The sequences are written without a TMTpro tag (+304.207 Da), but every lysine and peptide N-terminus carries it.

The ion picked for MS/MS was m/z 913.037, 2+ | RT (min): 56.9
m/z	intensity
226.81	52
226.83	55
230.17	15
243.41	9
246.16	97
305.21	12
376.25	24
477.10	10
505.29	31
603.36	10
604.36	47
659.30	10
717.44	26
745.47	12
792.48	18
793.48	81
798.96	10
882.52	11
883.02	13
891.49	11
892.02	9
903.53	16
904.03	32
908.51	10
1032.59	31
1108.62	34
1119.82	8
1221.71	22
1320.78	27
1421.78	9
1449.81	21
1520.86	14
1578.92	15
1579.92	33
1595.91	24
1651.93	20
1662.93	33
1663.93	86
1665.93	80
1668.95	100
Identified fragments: y2 at 246.16, y4 at 793.48, y5 at 908.51, y7 at 1108.62, y8 at 1221.71, y9 at 1320.78, y10 at 1449.81, b1 at 376.25, b2 at 505.29, b3 at 604.36, b4 at 717.44, b7 at 1032.59, b9 at 1579.92, precursor-H2O²⁺ at 904.03, intact tag at 305.21
Likeliest peptide: AEVISIDKDAR (high)
Chemical formula: C67[13C]14H139N17[15N]4O25
Theoretical neutral mass: 1824.0602 Da
Backbone bonds with an ion: 7 of 10
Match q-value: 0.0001
From protein: Small ribosomal subunit protein bS1 (rpsA, Q6MP05)
Taxon: Bdellovibrio bacteriovorus
Precursor neutral mass: 1824.059 Da

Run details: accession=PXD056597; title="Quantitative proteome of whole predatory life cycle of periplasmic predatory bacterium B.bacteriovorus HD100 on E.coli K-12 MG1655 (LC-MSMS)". This sample is of Bdellovibrio bacteriovorus HD100 origin. Cleaved with trypsin. Which instrument? Orbitrap Fusion Lumos.